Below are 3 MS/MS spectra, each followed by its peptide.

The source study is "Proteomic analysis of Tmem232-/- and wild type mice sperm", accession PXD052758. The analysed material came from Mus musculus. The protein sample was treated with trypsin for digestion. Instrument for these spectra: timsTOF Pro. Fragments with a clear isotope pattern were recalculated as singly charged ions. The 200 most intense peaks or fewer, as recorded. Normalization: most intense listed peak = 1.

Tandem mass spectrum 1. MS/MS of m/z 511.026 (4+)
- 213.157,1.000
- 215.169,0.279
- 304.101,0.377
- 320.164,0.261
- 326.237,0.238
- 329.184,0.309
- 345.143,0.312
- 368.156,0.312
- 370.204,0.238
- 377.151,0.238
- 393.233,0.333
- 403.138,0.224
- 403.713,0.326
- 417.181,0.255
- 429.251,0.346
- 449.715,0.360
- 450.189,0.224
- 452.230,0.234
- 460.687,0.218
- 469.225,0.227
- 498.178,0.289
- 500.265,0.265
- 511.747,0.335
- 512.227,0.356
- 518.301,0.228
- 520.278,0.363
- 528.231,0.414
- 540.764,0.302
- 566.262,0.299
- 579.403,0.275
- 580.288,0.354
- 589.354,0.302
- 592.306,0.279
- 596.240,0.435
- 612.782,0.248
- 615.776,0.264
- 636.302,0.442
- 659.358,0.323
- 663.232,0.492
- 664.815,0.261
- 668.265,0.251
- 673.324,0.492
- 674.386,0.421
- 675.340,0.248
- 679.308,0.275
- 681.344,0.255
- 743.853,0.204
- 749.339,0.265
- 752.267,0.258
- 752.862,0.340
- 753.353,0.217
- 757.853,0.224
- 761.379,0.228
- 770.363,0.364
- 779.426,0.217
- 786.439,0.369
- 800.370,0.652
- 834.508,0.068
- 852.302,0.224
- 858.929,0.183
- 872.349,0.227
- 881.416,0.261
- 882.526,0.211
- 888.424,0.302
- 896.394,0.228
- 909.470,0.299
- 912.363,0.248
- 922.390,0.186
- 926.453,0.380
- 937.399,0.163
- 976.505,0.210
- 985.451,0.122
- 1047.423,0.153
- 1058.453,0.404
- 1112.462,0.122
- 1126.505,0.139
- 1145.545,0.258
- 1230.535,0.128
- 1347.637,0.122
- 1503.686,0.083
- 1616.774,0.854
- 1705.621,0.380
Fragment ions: 213.157 b2; 1616.774 y14; 800.370 y14-NH3²⁺; 673.324 y11²⁺; 636.302 y10-NH3²⁺; 580.288 y9²⁺; 664.815 y11-NH3²⁺; 326.237 b3; 779.426 y6; 882.526 b9; 743.853 y13-NH3²⁺; 1503.686 y13
Likeliest peptide: VIIVISAGENHEEKEFVK [90%]
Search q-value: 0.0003
Species: Mus musculus
Precursor neutral mass: 2040.075 Da

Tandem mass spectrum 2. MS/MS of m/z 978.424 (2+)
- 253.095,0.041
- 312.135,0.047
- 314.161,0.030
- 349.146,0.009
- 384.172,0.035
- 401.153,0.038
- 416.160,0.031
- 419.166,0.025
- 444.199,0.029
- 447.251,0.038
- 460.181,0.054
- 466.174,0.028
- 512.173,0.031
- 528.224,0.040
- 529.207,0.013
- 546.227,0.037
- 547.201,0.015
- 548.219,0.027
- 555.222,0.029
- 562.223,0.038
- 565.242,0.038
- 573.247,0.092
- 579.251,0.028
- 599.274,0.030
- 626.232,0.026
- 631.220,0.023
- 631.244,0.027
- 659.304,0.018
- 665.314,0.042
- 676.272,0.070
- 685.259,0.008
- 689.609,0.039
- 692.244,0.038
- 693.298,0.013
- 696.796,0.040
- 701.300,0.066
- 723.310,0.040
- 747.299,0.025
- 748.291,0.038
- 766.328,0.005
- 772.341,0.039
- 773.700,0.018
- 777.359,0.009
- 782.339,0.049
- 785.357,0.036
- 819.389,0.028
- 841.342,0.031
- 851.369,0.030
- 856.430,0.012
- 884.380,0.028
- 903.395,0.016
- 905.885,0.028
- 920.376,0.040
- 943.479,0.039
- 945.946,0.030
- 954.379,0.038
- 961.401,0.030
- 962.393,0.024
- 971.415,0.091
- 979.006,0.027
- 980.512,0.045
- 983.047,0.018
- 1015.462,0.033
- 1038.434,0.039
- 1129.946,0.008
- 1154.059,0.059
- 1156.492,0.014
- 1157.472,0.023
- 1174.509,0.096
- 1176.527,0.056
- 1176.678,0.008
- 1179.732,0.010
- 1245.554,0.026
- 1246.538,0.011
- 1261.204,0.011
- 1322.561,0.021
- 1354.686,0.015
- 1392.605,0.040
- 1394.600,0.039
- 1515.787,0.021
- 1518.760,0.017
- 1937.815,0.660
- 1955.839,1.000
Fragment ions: 1955.839 prec; 1174.509 y9; 573.247 y4; 701.300 y5; 460.181 b4-NH3; 782.339 b7; 312.135 b3-H2O; 1392.605 y11; 696.796 y11²⁺; 772.341 y6; 1038.434 b9-NH3; 546.227 b5-H2O; 444.199 y3; 905.885 y15-NH3²⁺; 1245.554 y10; 1157.472 y9-NH3; 1156.492 y9-H2O; 693.298 b6-H2O
Likeliest peptide: QSNFSFAC(cam)LEAQEHC(cam)K [90%]
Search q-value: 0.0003
Species: Mus musculus
Precursor neutral mass: 1954.833 Da

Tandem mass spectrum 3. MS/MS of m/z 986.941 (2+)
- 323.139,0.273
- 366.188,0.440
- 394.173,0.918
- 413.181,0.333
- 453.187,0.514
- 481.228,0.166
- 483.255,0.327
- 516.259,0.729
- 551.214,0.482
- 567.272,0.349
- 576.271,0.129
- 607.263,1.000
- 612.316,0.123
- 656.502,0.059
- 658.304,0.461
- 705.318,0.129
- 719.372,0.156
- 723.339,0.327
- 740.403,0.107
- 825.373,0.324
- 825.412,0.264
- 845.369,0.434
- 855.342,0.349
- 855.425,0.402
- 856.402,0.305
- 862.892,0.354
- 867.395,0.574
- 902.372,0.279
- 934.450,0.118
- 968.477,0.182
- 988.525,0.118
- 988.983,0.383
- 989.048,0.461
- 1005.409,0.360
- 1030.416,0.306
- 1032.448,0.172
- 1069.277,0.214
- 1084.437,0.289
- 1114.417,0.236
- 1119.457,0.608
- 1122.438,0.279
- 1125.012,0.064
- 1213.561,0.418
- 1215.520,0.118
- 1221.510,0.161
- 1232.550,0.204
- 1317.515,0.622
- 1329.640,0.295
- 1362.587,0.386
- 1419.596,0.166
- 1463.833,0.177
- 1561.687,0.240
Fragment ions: 394.173 b3-H2O; 516.259 y4; 1119.457 y9; 1005.409 y8; 862.892 y14²⁺; 723.339 b6-H2O; 1561.687 y13; 1232.550 y10; 968.477 b8; 1215.520 y10-NH3
Likeliest peptide: FTYVTELNNDMETMHK [90%]
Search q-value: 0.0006
Species: Mus musculus
Precursor neutral mass: 1971.867 Da